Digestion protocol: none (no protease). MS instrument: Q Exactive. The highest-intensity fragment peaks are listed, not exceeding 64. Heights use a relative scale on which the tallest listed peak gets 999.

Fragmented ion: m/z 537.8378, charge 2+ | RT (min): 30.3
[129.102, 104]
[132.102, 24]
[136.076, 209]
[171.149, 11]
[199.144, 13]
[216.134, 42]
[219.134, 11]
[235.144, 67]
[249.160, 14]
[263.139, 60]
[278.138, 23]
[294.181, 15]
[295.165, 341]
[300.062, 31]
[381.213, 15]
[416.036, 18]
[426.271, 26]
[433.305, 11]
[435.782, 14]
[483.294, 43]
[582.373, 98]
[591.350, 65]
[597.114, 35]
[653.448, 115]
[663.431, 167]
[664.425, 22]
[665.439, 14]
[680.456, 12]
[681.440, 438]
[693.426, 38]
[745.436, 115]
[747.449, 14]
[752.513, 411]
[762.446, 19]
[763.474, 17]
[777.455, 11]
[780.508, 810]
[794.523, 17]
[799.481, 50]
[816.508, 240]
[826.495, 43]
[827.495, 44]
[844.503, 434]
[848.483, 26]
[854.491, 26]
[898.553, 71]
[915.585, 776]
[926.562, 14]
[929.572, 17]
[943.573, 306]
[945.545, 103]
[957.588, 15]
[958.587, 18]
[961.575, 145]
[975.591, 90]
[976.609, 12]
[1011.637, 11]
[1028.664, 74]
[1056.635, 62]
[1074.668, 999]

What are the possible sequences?
- VPRTKVVYL (99%)

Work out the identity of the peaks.
132.102 -> y_1, 136.076 -> Y immonium, 295.165 -> y_2, 582.373 -> b_5, 653.448 -> a_6, 663.431 -> b_6-H2O, 681.440 -> b_6, 752.513 -> a_7, 763.474 -> b_7-NH3, 780.508 -> b_7, 943.573 -> b_8, 957.588 -> y_8-H2O, 975.591 -> y_8, 1074.668 -> precursor

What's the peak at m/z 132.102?
The peak at m/z 132.102 is y_1: the last residue (L), charge 1+.